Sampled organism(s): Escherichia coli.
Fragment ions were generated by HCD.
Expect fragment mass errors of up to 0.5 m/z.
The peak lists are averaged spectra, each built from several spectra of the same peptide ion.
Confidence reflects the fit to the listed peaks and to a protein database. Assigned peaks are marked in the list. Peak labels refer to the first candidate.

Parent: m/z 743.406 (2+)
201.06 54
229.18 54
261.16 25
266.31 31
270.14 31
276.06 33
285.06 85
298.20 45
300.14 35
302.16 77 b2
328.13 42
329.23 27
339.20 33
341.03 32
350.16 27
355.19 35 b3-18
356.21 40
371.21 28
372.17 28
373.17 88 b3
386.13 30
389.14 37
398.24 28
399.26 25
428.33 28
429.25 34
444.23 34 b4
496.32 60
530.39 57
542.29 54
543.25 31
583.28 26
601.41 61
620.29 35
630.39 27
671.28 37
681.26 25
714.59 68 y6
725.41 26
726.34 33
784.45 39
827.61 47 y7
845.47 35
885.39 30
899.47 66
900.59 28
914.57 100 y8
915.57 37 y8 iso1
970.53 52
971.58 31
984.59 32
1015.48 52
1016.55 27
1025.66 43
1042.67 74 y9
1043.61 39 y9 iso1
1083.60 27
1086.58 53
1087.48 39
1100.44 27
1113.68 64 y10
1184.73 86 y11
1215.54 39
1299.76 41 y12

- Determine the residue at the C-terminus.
  Lysine, K.

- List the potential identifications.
  1. WDAAQSLL[Label:13C(6)]ATYIK: 0.99

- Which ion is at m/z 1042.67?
  The annotation at m/z 1042.67 is y9, which stands for the last 9 residues (QSLLATYIK), charge 1+.